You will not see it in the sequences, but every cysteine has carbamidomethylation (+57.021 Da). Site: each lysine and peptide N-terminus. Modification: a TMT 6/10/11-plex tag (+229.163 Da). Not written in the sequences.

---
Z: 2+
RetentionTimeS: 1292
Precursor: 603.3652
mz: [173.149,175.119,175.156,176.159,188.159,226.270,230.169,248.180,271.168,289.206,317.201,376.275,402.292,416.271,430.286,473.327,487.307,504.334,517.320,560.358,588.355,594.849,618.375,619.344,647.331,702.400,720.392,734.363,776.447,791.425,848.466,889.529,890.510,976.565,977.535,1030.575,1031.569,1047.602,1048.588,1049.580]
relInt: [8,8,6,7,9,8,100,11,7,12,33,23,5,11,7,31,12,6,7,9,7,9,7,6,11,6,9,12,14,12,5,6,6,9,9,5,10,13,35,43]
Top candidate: SISANQK
ID confidence: very high, 99%
Chemical formula: C46[13C]8H94N12[15N]2O16 | Calculated monoisotopic mass: 1204.7181 Da | Mass error: -1.9 ppm | Bonds covered: 6 of 6 | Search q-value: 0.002 | From protein: Serine/threonine-protein kinase MARK1 (MARK1, Q9P0L2) | Protein positions: 412-418 | Taxon: Homo sapiens | Neutral mass: 1204.716 Da
Fragment annotation:
230.169	cleaved tag
289.206	a(1)
317.201	b(1)
376.275	y(1)
402.292	a(2)
430.286	b(2)
487.307	y(2)-NH3
504.334	y(2)
517.320	b(3)
560.358	a(4)
588.355	b(4)
594.849	parent-NH3++
618.375	y(3)
702.400	b(5)
776.447	y(5)
889.529	y(6)

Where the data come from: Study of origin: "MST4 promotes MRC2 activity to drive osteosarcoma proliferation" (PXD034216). Species sampled: Homo sapiens. Experimental condition: strain: SaOS-2; material: osteosarcoma cells; tmt mix: MST4 overexpression and empty vector control, three replicates each. Enzyme: trypsin. Run on Orbitrap Fusion, fragmented with HCD.